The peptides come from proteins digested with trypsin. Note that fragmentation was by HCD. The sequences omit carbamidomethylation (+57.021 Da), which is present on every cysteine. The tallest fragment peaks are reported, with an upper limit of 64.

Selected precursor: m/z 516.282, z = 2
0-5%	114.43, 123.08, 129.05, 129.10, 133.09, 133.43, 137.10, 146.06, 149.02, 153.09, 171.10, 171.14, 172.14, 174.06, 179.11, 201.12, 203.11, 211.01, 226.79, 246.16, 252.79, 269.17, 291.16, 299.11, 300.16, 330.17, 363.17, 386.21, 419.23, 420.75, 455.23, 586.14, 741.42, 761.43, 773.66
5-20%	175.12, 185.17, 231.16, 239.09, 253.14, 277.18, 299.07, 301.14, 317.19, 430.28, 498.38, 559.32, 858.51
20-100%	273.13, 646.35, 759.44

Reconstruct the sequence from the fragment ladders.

With a charge of 2+, the precursor at m/z 516.282 amounts to 1030.549 Da as a neutral molecule.

Reading from the C-terminal end, the y series starts at water plus a proton (19.018):
y1 175.12: +156.10 = R
y2 246.16: +71.04 = A
y3 317.19: +71.03 = A
y4 430.28: +113.09 = L/I
y5 559.32: +129.04 = E
y6 646.35: +87.03 = S
y7 759.44: +113.09 = L/I
y8 858.51: +99.07 = V
Beyond the last y ion, up to the whole peptide (MH+): 173.05 = M with the terminal +42.01

Beginning at a proton (1.007), read the b ions from the N-terminus:
b1 174.06: +173.05 = M with the terminal +42.01
b2 273.13: +99.07 = V
b3 386.21: +113.08 = L/I

Match: [Acetyl]-MVLSELAAR, calculated mass 1030.548 Da. The ladders do not distinguish L from I.

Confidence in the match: 99%
Marked peaks: 175.12 y1+, 246.16 y2+, 317.19 y3+, 430.28 y4+, 559.32 y5+, 646.35 y6+, 759.44 y7+, 858.51 y8+, 174.06 b1+, 273.13 b2+, 386.21 b3+, 300.16 y3-NH3+, 741.42 y7-H2O+, 420.75 y8-H2O++, 455.23 b4-H2O+, 146.06 a1+, 201.12 int. LS, 330.17 int. LSE